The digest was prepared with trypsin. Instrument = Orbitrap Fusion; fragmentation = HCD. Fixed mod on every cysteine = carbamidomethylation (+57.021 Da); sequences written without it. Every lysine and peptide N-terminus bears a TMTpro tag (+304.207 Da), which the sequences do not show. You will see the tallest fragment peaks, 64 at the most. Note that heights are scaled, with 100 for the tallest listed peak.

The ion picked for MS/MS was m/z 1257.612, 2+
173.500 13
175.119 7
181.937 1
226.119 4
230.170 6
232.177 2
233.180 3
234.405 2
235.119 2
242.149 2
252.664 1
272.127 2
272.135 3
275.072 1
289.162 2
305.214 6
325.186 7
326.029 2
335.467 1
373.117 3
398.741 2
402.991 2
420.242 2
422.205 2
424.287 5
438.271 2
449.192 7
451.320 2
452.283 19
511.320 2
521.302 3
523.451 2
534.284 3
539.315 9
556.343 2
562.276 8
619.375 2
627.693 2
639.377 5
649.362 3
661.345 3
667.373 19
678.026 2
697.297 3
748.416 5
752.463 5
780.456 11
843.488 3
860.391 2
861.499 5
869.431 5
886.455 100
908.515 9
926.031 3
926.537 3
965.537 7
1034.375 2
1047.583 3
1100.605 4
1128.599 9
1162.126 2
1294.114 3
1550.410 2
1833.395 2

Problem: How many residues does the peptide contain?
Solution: The peptide has 18 residues.

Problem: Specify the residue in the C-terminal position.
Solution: Arginine, i.e. R.

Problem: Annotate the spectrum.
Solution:
| m/z | ion |
|---|---|
| 175.119 | y1 |
| 289.162 | y2 |
| 449.192 | y3 |
| 562.276 | y4 |
| 661.345 | y5 |
| 886.455 | y7 |
| 452.283 | b1 |
| 539.315 | b2 |
| 667.373 | b3 |
| 780.456 | b4 |
| 908.515 | b5 |
| 965.537 | b6 |
| 1128.599 | b7 |
| 272.135 | y2-NH3 |
| 869.431 | y7-NH3 |
| 521.302 | b2-H2O |
| 649.362 | b3-H2O |
| 424.287 | a1 |
| 511.320 | a2 |
| 639.377 | a3 |
| 752.463 | a4 |
| 1100.605 | a7 |
| 226.119 | int. QP |
| 242.149 | int. QL |
| 325.186 | int. PQV |
| 373.117 | int. PCD |
| 438.271 | int. PQVI |
| 697.297 | int. PCDPQV |
| 305.214 | whole tag |

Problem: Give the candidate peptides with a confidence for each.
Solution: FSQLQGYQPCDPQVICNR (0.99)

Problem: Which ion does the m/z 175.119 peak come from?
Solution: The peak at m/z 175.119 is the ion y1, which here means the last residue (R), charge 1+.

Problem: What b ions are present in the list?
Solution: b1, b2, b3, b4, b5, b6 and b7.